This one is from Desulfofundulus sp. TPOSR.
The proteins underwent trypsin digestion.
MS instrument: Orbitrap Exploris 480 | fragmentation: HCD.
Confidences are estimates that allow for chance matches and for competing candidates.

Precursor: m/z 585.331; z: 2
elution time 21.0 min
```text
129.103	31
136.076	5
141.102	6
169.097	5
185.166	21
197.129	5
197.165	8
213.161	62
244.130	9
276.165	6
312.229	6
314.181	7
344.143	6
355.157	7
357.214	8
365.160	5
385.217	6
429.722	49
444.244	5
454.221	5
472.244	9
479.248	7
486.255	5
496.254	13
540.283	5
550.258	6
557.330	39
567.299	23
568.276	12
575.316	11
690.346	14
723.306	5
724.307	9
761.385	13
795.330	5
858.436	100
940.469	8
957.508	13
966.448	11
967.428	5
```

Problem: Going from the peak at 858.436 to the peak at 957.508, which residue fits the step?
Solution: The gap is 99.072, which matches valine (V), residue mass 99.068.

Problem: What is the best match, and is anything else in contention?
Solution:
  VLVPADAVETR, 99%

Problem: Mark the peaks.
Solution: 141.10 internal PA-CO, 169.10 internal PA, 185.17 a2, 197.13 internal VP, 213.16 b2, 276.17 y2, 312.23 b3, 429.72 y8^2, 575.32 y5, 690.35 y6, 761.39 y7, 858.44 y8, 940.47 y9-NH3, 957.51 y9

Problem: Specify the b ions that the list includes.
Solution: b2 and b3.

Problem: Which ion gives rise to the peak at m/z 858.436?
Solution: m/z 858.436 corresponds to y8, i.e. the last 8 residues (PADAVETR), charge 1+.